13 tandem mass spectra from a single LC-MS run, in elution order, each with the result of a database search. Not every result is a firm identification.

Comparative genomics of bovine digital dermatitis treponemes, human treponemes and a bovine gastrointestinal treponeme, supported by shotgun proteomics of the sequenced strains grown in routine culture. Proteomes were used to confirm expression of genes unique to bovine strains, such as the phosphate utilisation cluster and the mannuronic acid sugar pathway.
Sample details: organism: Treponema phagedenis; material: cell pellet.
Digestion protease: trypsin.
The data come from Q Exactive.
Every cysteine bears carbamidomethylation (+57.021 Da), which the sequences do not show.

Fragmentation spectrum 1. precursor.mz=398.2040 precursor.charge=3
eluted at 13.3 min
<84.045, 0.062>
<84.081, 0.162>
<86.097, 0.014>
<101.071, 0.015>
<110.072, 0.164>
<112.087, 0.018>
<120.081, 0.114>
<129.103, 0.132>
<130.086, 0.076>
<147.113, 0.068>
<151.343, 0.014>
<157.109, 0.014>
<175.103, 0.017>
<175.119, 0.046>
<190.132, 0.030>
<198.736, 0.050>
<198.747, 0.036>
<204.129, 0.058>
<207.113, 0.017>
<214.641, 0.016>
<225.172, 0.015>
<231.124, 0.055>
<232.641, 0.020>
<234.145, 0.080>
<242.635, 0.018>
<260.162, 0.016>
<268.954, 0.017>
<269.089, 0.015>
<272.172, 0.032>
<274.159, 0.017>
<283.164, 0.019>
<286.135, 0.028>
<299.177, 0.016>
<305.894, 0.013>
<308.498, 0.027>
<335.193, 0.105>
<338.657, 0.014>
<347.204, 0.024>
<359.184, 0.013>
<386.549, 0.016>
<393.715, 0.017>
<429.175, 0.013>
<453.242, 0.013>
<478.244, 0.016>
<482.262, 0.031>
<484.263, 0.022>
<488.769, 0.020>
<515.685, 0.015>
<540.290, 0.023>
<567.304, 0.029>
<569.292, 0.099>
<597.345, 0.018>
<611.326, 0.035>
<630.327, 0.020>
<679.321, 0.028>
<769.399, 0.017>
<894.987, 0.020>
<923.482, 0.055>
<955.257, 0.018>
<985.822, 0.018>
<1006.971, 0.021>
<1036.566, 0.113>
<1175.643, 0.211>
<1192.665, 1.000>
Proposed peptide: EKHTQSFTSK
Est. probability: 0.95
Peak identities:
110.072: imm H
84.081: imm K-17
129.103: y1-18
120.081: imm F
335.193: y3
569.292: y5
234.145: y2
130.086: y1-17
147.113: y1
84.045: imm E-18
482.262: y4
478.244: b4-18
101.071: imm Q

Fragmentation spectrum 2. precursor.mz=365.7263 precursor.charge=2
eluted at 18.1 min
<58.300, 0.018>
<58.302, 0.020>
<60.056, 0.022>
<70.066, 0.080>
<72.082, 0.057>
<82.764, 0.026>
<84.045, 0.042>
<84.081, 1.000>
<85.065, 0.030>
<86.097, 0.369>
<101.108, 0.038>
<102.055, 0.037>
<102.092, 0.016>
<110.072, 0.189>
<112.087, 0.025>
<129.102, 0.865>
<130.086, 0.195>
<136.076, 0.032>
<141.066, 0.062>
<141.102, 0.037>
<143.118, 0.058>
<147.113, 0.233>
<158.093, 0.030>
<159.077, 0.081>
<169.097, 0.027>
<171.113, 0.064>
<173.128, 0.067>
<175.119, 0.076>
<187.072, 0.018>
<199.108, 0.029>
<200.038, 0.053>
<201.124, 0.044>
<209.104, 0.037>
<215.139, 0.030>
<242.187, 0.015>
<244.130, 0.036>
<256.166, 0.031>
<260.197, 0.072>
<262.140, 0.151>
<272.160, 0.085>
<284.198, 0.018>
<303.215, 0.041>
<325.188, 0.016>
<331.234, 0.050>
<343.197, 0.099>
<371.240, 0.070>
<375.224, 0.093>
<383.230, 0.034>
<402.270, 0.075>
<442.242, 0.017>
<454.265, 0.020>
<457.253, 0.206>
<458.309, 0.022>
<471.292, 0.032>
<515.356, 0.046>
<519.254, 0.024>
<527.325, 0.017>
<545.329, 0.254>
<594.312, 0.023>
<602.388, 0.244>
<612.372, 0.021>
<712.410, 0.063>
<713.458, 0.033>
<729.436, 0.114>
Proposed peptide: unknown

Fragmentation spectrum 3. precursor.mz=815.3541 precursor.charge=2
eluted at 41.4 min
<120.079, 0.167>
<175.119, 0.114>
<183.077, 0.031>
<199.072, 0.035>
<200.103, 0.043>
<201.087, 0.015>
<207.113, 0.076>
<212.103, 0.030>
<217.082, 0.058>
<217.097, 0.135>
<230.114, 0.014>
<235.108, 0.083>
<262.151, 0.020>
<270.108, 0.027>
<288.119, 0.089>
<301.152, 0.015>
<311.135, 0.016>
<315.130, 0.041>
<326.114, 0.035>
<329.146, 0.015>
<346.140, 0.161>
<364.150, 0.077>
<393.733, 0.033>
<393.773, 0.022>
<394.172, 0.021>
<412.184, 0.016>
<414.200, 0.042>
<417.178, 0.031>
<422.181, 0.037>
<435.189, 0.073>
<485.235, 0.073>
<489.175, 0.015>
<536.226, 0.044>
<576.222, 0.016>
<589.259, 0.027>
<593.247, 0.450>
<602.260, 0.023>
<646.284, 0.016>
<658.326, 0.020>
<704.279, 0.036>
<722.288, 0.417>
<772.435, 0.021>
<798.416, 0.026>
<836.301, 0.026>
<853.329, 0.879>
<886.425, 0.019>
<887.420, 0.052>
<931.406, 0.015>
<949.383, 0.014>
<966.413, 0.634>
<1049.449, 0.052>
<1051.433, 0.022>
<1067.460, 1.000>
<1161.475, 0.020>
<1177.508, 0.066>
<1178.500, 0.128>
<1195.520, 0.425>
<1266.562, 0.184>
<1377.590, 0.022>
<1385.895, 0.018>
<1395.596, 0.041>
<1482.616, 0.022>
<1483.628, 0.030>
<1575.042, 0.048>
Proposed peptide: none found

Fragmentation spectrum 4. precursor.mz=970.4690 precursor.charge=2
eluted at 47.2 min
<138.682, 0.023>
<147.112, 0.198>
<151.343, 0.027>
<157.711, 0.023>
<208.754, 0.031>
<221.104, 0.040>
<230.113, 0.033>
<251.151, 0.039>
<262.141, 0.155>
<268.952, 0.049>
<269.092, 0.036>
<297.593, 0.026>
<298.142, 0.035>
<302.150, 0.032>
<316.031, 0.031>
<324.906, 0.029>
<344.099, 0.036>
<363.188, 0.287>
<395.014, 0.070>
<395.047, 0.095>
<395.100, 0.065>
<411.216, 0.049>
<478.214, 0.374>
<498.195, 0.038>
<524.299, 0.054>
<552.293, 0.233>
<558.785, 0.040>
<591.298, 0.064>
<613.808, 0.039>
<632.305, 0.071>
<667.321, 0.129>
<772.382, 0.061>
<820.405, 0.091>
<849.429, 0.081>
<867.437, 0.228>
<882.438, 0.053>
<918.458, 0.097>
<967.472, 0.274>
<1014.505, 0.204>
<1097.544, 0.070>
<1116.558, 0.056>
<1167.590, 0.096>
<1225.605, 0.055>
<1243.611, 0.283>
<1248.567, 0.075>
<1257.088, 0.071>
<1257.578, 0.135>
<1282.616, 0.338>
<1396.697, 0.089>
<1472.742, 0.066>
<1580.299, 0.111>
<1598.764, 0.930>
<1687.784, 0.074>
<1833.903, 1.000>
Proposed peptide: unidentified

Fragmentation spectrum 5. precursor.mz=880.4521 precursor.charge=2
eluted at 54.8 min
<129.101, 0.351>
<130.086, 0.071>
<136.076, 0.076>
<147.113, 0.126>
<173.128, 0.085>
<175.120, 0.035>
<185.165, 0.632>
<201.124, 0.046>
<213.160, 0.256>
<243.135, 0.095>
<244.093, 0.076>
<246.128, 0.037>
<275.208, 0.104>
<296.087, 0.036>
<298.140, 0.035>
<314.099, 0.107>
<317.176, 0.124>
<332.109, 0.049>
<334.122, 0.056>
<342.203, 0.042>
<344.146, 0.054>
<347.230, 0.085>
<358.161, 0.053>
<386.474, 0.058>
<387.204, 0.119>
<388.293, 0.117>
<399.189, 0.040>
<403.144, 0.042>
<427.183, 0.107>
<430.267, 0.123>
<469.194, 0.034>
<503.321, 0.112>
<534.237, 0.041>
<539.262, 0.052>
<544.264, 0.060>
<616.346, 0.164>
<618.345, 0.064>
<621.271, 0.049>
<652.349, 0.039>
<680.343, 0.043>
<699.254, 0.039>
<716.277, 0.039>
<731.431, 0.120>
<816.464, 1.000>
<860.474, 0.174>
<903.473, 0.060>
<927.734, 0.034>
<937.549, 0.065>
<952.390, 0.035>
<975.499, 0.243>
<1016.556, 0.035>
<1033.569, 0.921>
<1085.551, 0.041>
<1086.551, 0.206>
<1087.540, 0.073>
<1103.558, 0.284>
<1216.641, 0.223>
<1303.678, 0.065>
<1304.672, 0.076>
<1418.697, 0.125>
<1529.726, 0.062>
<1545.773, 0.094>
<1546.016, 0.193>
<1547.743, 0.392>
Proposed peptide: none found

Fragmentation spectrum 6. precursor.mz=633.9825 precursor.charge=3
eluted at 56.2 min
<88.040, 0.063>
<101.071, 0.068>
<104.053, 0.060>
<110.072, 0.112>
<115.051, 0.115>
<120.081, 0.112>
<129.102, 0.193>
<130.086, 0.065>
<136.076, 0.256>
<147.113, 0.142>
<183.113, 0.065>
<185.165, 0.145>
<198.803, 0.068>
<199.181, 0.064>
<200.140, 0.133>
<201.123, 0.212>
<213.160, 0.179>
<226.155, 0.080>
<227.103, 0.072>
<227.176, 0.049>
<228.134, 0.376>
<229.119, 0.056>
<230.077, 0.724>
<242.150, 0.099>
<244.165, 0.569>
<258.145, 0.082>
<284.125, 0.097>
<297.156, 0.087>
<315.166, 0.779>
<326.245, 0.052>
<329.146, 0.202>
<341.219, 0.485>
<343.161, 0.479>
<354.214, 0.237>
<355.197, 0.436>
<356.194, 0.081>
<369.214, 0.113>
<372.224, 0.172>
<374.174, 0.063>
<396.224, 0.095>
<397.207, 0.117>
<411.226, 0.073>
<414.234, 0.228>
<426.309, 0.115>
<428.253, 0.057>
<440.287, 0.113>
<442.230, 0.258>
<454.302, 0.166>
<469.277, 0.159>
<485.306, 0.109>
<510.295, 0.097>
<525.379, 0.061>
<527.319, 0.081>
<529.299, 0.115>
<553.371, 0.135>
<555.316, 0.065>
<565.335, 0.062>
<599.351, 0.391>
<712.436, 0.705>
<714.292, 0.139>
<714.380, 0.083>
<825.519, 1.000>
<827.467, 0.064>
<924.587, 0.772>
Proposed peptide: no reliable match
Some peaks fit a peptide that may have been co-isolated: GGDIVLLNIQPK (2+), giving b2 115.051, y1 147.113, b3 230.077, y2 244.165, b4 343.161, y3 372.224, b5 442.230, y4 485.306, b6 555.316, y5 599.351, y6 712.436, y7 825.519, y8 924.587

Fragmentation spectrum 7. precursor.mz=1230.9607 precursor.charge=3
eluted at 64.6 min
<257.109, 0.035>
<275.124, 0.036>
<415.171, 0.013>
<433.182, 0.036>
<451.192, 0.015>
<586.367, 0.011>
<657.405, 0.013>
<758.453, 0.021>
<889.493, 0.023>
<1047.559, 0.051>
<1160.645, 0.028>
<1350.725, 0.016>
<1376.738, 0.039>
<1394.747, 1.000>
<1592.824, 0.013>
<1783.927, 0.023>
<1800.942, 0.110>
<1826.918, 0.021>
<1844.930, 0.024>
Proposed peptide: unknown

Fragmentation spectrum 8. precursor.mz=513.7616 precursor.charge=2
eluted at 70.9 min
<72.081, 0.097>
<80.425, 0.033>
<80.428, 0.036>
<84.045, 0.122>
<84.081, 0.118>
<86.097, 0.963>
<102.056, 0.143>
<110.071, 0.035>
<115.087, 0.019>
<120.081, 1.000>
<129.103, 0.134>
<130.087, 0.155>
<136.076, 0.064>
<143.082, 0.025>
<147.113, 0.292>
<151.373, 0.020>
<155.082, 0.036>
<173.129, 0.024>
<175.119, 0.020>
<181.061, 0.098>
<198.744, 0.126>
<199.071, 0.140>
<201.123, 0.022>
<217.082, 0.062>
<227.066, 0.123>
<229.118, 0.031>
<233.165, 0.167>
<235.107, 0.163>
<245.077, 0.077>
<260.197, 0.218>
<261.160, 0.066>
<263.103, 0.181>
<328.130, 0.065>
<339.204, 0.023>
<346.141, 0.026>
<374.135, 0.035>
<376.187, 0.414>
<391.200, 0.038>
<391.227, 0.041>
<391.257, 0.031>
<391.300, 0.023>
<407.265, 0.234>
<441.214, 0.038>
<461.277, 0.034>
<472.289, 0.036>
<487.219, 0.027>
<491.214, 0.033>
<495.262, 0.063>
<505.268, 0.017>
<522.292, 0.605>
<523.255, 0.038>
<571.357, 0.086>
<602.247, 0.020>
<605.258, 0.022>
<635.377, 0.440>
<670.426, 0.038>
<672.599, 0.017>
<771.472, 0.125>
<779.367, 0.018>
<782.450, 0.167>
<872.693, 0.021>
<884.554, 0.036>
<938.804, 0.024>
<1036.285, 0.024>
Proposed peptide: EDFLDFIK
Est. probability: 0.98
Peak identities:
120.081: imm F
86.097: imm L/I
522.292: y4
635.377: y5
376.187: int. DFL
147.113: y1
407.265: y3
260.197: y2
263.103: int. DF
782.450: y6
233.165: int. FL-28
235.107: int. DF-28
130.087: y1-17
102.056: a1
129.103: y1-18
227.066: b2-18
84.045: imm E-18
84.081: imm K-17
245.077: b2
261.160: int. FL
217.082: a2
523.255: int. FLDF
374.135: b3-18
491.214: int. DFLD
229.118: int. LD
487.219: b4-18
201.123: int. LD-28
602.247: b5-18
505.268: y4-17

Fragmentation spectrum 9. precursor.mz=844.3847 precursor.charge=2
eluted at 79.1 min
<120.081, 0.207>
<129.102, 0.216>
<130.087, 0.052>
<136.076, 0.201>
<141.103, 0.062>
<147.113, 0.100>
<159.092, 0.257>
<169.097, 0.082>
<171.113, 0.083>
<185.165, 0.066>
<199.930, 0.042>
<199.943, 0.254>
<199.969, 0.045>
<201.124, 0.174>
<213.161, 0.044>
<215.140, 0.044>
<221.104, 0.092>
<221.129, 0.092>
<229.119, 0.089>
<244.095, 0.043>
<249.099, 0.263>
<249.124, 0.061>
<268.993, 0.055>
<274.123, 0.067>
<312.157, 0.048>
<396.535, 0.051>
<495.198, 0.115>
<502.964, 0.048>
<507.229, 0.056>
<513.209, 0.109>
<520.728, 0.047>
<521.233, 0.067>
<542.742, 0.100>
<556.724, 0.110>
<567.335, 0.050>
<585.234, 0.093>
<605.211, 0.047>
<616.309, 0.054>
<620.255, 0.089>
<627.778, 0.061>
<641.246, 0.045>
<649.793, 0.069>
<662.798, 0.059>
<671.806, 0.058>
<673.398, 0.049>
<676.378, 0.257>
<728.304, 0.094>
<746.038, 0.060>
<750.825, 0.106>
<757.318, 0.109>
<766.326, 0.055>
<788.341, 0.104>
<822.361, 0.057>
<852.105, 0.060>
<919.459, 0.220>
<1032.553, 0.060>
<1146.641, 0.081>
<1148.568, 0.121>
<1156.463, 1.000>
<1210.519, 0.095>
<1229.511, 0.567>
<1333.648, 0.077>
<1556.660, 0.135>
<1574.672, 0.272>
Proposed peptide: no peptide assigned

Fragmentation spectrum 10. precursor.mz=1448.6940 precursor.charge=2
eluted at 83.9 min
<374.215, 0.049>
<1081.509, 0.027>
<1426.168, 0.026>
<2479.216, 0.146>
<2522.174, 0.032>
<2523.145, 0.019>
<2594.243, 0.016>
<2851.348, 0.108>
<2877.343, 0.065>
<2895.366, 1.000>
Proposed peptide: no confident match

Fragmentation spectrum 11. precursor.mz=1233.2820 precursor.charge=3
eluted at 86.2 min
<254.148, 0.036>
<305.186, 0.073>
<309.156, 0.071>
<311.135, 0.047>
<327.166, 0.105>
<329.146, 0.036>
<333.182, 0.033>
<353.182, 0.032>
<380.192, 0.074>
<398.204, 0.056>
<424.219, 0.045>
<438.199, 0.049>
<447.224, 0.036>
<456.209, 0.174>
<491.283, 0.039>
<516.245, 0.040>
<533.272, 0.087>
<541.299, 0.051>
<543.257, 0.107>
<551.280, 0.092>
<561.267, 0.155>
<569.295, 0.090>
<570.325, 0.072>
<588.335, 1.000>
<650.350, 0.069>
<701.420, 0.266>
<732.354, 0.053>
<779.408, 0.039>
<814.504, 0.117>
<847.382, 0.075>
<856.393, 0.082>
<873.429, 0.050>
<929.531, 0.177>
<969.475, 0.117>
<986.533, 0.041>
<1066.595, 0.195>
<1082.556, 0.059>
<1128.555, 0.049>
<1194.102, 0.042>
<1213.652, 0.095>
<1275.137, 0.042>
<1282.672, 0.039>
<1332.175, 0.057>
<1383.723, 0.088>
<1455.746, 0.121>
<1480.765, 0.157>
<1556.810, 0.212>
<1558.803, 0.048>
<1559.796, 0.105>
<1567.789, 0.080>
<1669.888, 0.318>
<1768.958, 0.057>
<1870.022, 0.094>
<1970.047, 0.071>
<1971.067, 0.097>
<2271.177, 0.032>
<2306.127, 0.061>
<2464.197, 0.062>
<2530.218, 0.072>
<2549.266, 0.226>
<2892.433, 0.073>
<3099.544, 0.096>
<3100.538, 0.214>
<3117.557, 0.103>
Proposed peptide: not identified
Some peaks fit a peptide that may have been co-isolated: TLGGSYPQTEIYDNWTTVLTNQFHDILPGSSIK (3+), giving y5 491.283, y6 588.335, y7 701.420, y8 814.504, y9 929.531, y10 1066.595, y11 1213.652, y14 1556.810, y15 1669.888, y16 1768.958, y18 1971.067, y20 2271.177, y22 2549.266, y25 2892.433, y27 3117.557

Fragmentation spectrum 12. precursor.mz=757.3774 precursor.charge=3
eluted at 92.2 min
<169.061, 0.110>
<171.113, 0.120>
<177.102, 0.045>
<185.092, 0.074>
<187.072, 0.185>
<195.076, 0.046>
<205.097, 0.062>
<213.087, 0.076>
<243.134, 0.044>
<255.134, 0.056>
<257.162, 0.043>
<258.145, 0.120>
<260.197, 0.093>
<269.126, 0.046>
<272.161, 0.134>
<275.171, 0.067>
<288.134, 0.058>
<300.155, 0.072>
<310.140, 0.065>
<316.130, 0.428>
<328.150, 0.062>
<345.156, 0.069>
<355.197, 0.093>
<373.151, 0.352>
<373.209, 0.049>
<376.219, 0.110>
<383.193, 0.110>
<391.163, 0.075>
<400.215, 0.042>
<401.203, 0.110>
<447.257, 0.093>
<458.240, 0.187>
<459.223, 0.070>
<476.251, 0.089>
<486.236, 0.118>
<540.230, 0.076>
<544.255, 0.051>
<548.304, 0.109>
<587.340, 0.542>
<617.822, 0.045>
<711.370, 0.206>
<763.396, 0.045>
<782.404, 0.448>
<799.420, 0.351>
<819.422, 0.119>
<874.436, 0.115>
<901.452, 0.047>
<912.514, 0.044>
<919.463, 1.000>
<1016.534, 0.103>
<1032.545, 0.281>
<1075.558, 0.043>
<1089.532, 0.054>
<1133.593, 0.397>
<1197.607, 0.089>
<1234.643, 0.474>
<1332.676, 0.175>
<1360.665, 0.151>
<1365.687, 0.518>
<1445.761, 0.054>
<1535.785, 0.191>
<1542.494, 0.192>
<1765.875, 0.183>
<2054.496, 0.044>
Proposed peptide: unassigned
Some peaks fit a peptide that may have been co-isolated: EGFGIETGLMTTIHAYTATQK (3+), giving b2 187.072, y2 275.171, y3 376.219, b4 391.163, y4 447.257, y5 548.304, y6 711.370, y7 782.404, y8 919.463, y9 1032.545, y10 1133.593, y11 1234.643, y12 1365.687, y14 1535.785, y16 1765.875

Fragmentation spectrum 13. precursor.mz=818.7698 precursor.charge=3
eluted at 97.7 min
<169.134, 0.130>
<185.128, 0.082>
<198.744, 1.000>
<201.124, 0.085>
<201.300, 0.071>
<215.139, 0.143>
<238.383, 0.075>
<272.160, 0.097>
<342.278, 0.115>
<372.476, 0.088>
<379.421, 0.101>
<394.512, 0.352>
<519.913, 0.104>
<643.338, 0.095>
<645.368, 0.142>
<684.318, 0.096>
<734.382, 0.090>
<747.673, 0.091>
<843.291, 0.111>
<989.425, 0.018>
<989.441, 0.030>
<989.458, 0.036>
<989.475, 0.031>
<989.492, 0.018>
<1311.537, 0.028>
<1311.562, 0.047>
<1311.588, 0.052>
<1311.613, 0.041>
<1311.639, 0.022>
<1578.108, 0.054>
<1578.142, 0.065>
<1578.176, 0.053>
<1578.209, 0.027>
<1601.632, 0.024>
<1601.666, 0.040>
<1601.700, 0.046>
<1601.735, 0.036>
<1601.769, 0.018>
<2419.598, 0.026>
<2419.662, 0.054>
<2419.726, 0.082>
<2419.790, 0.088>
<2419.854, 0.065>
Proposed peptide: no peptide assigned